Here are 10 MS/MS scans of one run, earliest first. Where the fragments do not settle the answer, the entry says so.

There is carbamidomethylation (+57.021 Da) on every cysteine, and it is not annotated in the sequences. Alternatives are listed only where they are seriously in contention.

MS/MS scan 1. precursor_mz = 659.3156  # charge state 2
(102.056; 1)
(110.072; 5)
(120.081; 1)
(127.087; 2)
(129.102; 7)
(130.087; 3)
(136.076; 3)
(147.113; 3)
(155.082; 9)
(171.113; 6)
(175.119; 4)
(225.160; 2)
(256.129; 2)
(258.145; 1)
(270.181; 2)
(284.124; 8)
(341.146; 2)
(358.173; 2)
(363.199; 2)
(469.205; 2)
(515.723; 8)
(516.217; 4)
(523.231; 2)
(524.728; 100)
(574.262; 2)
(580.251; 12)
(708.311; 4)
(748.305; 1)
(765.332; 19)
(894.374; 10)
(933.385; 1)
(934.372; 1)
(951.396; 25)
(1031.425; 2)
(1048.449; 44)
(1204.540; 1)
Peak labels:
y1+	175.119
y3+	363.199
y4+	523.231
y5+	580.251
y6+	708.311
y7+	765.332
y8+	894.374
y9+	951.396
y10+	1048.449
y10++	524.728
y11++	574.262
y12+	1204.540
b2+	171.113
b3+	270.181
y7-NH3+	748.305
y9-H2O+	933.385
y9-NH3+	934.372
y10-NH3+	1031.425
y10-H2O++	515.723
y10-NH3++	516.217
internal-PG-CO	127.087
internal-PG	155.082
internal-PGE	284.124
internal-PGEG	341.146
internal-PGEGQ	469.205
immonium E	102.056
Candidates:
  LGVPGEGQGCTSR | 99%
Theoretical neutral mass: 1316.6143 Da; Share of listed intensity explained: 91%; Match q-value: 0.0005; Neutral mass: 1316.617 Da

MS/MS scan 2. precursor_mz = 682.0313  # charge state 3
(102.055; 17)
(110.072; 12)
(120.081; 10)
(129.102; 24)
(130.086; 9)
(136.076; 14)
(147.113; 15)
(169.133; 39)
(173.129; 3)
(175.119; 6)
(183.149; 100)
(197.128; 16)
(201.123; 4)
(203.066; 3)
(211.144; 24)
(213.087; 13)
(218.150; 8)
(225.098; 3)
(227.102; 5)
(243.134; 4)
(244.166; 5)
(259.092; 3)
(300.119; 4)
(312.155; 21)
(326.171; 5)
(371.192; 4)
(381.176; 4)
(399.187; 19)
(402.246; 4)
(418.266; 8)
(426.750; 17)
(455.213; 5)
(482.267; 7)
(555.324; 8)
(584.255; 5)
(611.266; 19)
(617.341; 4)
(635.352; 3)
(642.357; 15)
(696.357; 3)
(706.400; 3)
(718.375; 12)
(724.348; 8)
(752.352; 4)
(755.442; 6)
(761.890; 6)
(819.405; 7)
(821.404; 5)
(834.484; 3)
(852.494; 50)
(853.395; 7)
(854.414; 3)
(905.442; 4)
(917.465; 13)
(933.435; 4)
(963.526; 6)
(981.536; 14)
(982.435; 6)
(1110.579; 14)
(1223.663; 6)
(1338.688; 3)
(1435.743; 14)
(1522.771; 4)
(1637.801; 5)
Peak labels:
y1+	147.113
y2+	218.150
y4+	418.266
y5+	555.324
y6+	642.357
y7+	755.442
y8+	852.494
y8++	426.750
y9+	981.536
y10+	1110.579
y11+	1223.663
y12+	1338.688
y13+	1435.743
y13++	718.375
y14+	1522.771
y14++	761.890
y15+	1637.801
y15++	819.405
y17++	917.465
b2+	211.144
b8+	821.404
y1-H2O+	129.102
y1-NH3+	130.086
y2-NH3+	201.123
y8-H2O+	834.484
y9-H2O+	963.526
y9-H2O++	482.267
a2+	183.149
internal-PV-CO	169.133
internal-PV	197.128
internal-DS	203.066
internal-PD	213.087
internal-SH	225.098
internal-EP	227.102
internal-LE	243.134
internal-EE	259.092
internal-DSP	300.119
internal-PVD	312.155
internal-PDL	326.171
internal-PVDS	399.187
internal-PDLE	455.213
internal-PDLEE	584.255
internal-PVDSPD	611.266
internal-PLSHSI	635.352
immonium E	102.055
immonium H	110.072
Candidates:
  PIPVDSPDLEEPLSHSIAK | 90%
Theoretical neutral mass: 2043.0524 Da; Share of listed intensity explained: 86%; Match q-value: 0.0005; Neutral mass: 2043.072 Da

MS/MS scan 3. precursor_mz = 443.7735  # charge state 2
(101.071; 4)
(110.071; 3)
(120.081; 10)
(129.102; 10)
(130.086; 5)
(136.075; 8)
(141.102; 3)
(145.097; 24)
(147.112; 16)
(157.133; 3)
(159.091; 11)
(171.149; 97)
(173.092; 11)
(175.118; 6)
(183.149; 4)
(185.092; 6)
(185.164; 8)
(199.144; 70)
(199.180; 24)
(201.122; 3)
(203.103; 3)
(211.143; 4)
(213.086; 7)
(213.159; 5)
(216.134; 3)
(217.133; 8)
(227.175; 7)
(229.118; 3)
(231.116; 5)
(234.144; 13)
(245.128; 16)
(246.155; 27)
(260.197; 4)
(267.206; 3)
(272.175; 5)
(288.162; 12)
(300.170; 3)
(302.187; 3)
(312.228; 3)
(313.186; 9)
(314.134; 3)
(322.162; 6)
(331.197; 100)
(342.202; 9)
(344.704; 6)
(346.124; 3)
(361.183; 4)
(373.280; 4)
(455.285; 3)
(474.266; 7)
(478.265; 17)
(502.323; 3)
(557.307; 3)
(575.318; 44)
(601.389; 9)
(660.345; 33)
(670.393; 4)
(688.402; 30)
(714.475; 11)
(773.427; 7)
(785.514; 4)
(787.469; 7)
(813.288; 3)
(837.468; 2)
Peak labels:
y1+	147.112
y2+	234.144
y3+	331.197
y4+	478.265
y5+	575.318
y5++	288.162
y6+	688.402
y6++	344.704
y7+	787.469
b2+	199.144
b3+	312.228
y1-H2O+	129.102
y1-NH3+	130.086
y2-H2O+	216.134
y3-H2O+	313.186
y5-H2O+	557.307
y6-H2O+	670.393
a2+	171.149
internal-LP-CO	183.149
internal-PS	185.092
internal-VL-CO	185.164
internal-LP	211.143
internal-VL	213.159
internal-PF-CO	217.133
internal-PF	245.128
immonium F	120.081
Candidates:
  VVLPFPSK | 99%
Theoretical neutral mass: 885.5324 Da; Share of listed intensity explained: 65%; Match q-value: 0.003; Neutral mass: 885.532 Da

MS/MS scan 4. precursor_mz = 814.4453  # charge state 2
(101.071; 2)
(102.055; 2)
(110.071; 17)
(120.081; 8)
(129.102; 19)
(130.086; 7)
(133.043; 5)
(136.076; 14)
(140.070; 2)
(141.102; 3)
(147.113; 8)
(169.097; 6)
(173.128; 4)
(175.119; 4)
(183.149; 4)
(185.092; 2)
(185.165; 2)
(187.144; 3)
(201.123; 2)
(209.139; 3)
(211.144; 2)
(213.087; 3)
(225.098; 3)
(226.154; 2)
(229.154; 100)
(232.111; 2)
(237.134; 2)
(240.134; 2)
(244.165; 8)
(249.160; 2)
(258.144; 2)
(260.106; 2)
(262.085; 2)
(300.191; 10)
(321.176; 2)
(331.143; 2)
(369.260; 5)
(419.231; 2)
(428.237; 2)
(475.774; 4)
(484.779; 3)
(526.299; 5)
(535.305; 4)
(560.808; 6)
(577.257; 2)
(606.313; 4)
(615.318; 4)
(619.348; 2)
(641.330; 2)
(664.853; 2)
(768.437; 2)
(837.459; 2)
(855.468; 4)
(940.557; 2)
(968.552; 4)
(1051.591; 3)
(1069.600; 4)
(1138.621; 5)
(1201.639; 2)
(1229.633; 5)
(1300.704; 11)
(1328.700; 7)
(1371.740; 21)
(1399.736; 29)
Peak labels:
y2+	229.154
y3+	300.191
b3+	369.260
b8+	768.437
b9+	855.468
b9++	428.237
b10+	968.552
b10++	484.779
b11+	1069.600
b11++	535.305
b12+	1229.633
b12++	615.318
b13+	1328.700
b13++	664.853
b14+	1399.736
y2-H2O+	211.144
b9-H2O+	837.459
b9-H2O++	419.231
b10-H2O++	475.774
b11-H2O+	1051.591
b11-H2O++	526.299
b12-H2O++	606.313
a2+	185.165
a10+	940.557
a12+	1201.639
a13+	1300.704
a14+	1371.740
internal-AP-CO	141.102
internal-AP	169.097
internal-SL-CO	173.128
internal-SL	201.123
internal-CV-CO	232.111
internal-CV	260.106
internal-TC	262.085
internal-CVA	331.143
immonium C(cam)	133.043
Candidates:
  VLRPGSSASLTCVAPL | 99%
Theoretical neutral mass: 1626.8763 Da; Share of listed intensity explained: 66%; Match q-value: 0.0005; Neutral mass: 1626.876 Da

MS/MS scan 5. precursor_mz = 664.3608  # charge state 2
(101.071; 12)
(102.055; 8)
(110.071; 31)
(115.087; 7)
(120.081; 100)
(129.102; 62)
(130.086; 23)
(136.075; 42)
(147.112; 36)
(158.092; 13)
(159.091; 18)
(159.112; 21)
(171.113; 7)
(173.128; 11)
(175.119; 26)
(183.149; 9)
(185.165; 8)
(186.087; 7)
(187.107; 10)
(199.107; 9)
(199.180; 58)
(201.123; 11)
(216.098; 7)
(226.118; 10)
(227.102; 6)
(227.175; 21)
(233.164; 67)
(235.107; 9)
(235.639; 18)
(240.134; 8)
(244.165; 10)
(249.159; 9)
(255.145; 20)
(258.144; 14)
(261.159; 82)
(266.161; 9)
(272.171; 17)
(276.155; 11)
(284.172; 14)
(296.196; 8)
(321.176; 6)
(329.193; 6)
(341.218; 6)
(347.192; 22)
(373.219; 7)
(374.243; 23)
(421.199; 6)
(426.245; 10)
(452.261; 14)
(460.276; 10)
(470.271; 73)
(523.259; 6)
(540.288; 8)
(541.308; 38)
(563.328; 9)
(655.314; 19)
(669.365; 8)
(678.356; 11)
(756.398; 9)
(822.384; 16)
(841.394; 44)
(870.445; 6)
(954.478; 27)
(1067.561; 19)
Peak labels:
y1+	147.112
y2+	284.172
y4+	540.288
y5+	655.314
y6+	841.394
y6++	421.199
y7+	954.478
y8+	1067.561
b2+	261.159
b3+	374.243
y1-H2O+	129.102
y1-NH3+	130.086
y2-H2O+	266.161
y4-NH3+	523.259
a2+	233.164
internal-LL-CO	199.180
internal-LL	227.175
immonium Q	101.071
immonium H	110.071
immonium F	120.081
immonium W	159.091
Candidates:
  LFLLWDQQHK | 99%
Theoretical neutral mass: 1326.7085 Da; Share of listed intensity explained: 54%; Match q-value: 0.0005; Neutral mass: 1326.707 Da

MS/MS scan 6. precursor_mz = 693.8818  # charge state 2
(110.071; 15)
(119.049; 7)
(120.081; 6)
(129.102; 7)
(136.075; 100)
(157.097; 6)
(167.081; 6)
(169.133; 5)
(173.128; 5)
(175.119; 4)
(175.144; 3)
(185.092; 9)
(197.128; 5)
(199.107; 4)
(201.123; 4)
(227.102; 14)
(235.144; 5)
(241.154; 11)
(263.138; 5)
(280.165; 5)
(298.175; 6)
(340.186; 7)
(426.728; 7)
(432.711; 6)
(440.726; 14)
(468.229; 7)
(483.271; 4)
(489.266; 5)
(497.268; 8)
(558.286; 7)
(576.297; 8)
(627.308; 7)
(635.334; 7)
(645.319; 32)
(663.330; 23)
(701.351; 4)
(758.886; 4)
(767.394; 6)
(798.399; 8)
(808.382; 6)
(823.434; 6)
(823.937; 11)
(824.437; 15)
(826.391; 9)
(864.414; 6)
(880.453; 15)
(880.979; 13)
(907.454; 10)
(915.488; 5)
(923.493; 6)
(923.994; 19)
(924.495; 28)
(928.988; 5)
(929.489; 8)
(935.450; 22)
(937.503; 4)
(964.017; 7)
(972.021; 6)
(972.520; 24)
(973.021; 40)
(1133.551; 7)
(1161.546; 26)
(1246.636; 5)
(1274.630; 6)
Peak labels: none
Candidates: unknown
Neutral mass: 1385.749 Da

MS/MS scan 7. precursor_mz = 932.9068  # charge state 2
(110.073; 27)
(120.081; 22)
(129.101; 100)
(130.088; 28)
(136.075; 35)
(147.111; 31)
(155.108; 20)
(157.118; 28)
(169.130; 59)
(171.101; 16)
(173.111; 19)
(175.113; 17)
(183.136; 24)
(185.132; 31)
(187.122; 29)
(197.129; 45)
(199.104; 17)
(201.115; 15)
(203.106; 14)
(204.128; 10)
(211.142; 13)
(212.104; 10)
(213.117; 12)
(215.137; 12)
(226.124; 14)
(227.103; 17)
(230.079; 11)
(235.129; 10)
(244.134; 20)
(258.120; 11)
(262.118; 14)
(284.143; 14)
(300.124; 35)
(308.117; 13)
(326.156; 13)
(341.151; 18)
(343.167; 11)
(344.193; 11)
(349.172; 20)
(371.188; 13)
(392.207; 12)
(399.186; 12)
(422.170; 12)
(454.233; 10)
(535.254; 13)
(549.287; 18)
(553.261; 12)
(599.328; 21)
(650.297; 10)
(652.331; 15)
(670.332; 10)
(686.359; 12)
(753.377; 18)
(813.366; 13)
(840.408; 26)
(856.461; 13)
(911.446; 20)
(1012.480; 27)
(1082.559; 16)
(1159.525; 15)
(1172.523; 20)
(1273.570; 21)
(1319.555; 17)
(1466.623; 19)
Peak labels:
y1+	147.111
y6+	650.297
y7+	813.366
y10+	1159.525
y11+	1319.555
y12+	1466.623
b4+	399.186
y1-H2O+	129.101
y1-NH3+	130.088
immonium F	120.081
immonium Y	136.075
Candidates:
  SDPVFCFAQYEESTGK | 98%
Theoretical neutral mass: 1863.7985 Da; Share of listed intensity explained: 24%; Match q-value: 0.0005; Neutral mass: 1863.799 Da

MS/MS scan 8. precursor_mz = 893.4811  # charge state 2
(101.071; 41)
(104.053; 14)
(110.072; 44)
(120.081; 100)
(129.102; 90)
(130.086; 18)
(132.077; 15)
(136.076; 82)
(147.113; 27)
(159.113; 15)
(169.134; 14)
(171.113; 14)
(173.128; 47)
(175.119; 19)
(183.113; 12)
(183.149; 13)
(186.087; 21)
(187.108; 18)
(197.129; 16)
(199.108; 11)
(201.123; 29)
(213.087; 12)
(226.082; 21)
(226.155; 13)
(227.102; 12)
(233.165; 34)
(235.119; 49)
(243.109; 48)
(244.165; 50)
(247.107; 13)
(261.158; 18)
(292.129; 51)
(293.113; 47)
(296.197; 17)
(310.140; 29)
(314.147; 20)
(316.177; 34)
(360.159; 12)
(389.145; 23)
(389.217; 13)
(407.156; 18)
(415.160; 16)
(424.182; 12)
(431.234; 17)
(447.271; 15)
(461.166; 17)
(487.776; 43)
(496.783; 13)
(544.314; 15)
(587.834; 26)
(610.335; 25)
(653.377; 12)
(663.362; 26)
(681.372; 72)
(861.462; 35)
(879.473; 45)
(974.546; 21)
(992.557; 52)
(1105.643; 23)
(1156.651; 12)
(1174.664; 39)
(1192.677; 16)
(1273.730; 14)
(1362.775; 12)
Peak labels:
y2+	310.140
y3+	424.182
b2+	235.119
b4+	447.271
b5+	610.335
b6+	681.372
b8+	879.473
b9+	992.557
b9++	496.783
b10+	1105.643
b11+	1192.677
b13+	1362.775
y2-H2O+	292.129
y2-NH3+	293.113
y3-NH3+	407.156
b3-H2O+	316.177
b6-H2O+	663.362
b8-H2O+	861.462
b8-H2O++	431.234
b9-H2O+	974.546
b9-H2O++	487.776
b10-H2O++	544.314
b11-H2O+	1174.664
b11-H2O++	587.834
b12-H2O+	1273.730
a6+	653.377
internal-SV-CO	159.113
internal-PV-CO	169.134
internal-VA	171.113
internal-LS-CO	173.128
internal-LS-H2O	183.113
internal-AN	186.087
internal-SV	187.108
internal-PV	197.129
internal-PT	199.108
internal-LS	201.123
internal-NQ	243.109
internal-ANQ	314.147
immonium Q	101.071
immonium H	110.072
immonium Y	136.076
Candidates:
  HPVLYAPTILSVANQY | 99%
Theoretical neutral mass: 1784.9461 Da; Share of listed intensity explained: 67%; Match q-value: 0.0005; Neutral mass: 1784.948 Da

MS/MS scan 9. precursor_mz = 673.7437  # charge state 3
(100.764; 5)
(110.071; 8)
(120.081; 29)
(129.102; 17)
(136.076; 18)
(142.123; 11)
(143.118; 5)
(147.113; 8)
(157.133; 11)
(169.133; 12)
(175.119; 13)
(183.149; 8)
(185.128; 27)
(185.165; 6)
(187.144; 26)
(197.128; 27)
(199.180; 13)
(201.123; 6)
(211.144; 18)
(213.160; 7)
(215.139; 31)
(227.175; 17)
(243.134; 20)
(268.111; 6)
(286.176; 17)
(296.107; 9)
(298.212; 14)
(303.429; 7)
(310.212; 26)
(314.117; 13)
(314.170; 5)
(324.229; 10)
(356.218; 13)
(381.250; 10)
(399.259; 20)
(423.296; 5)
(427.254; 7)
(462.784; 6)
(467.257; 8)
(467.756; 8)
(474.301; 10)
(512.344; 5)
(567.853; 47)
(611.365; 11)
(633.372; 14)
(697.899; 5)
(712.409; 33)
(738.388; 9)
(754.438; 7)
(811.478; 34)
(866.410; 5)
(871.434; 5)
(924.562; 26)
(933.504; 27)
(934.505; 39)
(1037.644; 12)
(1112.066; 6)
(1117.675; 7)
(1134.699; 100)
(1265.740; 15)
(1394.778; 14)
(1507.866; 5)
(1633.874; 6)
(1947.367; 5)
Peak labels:
y1+	175.119
y4+	474.301
y5+	611.365
y6+	712.409
y7+	811.478
y8+	924.562
y8++	462.784
y9+	1037.644
y10+	1134.699
y10++	567.853
y11+	1265.740
y11++	633.372
y12+	1394.778
y12++	697.899
y13+	1507.866
y13++	754.438
b2+	215.139
b4+	399.259
b5+	512.344
y10-NH3+	1117.675
b2-H2O+	197.128
b3-H2O+	310.212
b4-H2O+	381.250
a2+	187.144
internal-IA-CO	157.133
internal-PL-CO	183.149
internal-IA	185.128
internal-LV-CO	185.165
internal-LL-CO	199.180
internal-VT	201.123
internal-PL	211.144
internal-LV	213.160
internal-LL	227.175
internal-LE	243.134
internal-TIA	286.176
internal-IAL	298.212
internal-PLL	324.229
internal-LLE	356.218
internal-PLLV	423.296
internal-ALLE	427.254
immonium H	110.071
Candidates:
  ITIALLEMPLLVTHSIVR | 99%
Theoretical neutral mass: 2018.1962 Da; Share of listed intensity explained: 73%; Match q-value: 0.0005; Neutral mass: 2018.209 Da

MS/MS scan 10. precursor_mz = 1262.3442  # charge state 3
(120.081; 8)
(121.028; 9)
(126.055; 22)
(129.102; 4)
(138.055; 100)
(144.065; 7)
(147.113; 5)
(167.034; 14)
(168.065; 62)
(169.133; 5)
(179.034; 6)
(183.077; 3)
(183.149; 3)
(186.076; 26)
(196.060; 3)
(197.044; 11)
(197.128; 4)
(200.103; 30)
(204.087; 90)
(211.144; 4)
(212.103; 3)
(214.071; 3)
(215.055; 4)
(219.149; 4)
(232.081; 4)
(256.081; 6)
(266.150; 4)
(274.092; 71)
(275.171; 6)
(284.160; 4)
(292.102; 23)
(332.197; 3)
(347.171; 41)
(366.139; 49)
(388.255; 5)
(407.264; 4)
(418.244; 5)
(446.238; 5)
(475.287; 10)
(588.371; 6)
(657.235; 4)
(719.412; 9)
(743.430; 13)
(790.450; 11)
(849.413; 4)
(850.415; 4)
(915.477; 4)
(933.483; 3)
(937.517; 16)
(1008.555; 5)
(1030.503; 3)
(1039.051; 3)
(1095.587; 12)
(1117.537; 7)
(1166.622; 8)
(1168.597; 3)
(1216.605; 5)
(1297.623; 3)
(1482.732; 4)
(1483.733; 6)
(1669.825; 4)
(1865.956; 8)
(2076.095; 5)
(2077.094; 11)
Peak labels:
y1+	147.113
y7+	743.430
y9+	915.477
y10+	1030.503
y11+	1117.537
y12+	1216.605
b3+	332.197
y1-H2O+	129.102
immonium F	120.081
Candidates:
  AIFILNEANNLGMLDPNSVSLIILVSDGDPTVGELK via the M+3 peak | 50%
Neutral mass: 3784.011 Da (M+3 peak)

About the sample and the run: Enzyme: trypsin. Data were collected on Q Exactive HF-X.